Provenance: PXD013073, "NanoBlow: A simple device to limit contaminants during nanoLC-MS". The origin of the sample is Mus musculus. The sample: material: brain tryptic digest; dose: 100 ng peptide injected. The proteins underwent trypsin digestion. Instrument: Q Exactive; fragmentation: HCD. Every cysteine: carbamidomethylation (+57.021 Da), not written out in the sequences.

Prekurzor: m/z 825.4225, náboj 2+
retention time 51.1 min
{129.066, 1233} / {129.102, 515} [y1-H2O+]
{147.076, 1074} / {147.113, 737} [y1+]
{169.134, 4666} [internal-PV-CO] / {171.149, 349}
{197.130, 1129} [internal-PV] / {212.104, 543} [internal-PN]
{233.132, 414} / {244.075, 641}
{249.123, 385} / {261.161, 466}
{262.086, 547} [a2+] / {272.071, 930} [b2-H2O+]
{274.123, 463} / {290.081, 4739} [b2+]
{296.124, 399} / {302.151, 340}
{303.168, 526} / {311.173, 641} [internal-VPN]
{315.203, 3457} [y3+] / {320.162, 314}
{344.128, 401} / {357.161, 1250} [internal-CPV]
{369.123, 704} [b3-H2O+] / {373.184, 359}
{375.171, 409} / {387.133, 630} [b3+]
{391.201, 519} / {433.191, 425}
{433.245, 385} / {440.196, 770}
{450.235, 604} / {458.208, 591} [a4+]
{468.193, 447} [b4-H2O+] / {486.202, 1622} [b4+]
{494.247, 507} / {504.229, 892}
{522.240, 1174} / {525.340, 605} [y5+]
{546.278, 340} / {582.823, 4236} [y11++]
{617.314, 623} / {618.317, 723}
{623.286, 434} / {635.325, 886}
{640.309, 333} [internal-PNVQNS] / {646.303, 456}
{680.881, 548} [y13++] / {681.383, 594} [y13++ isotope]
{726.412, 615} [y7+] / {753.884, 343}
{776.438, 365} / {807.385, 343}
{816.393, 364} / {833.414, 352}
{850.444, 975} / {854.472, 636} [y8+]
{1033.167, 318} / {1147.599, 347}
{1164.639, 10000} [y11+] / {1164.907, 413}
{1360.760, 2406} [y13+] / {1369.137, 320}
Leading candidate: ECPVPNVQNSPIPAK - 99%
Modifications: only the fixed ones
Mass error: +3.7 ppm
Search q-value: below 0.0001
Measured neutral mass: 1648.830 Da
Order taken from the database: E1-C2, P5-V7, N9-S10, P11-I12, P13-A14